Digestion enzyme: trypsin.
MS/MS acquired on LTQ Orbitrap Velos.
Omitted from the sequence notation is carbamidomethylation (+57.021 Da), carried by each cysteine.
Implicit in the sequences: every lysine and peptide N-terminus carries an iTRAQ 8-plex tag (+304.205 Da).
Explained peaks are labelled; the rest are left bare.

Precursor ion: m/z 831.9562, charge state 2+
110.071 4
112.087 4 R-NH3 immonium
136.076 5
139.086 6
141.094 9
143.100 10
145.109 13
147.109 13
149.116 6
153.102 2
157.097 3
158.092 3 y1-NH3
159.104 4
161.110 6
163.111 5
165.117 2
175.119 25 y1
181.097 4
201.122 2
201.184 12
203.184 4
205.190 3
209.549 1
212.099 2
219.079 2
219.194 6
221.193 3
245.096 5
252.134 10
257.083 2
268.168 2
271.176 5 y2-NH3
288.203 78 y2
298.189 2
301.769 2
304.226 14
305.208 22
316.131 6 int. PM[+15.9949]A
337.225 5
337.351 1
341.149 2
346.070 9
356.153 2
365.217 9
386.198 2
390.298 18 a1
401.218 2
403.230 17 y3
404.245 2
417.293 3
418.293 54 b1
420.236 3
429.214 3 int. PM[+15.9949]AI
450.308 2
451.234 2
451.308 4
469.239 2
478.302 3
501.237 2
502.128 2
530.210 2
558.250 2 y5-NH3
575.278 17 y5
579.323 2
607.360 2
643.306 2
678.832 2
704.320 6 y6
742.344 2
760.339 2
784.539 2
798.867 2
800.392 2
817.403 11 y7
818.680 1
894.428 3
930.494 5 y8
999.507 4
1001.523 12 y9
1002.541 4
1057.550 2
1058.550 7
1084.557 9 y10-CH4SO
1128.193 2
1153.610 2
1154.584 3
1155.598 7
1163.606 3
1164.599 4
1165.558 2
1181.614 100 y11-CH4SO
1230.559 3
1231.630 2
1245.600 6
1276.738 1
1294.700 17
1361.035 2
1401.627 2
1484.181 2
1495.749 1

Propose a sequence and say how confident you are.
IPM[+15.9949]AILEGDDLR
Confidence: firm, 99%
Next best: none in contention

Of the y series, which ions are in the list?
y1, y2, y3, y5, y6, y7, y8 and y9.

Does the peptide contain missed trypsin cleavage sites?
No missed sites.

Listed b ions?
b1.

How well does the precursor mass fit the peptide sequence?
Theoretical m/z 831.9555; mass error +0.8 ppm.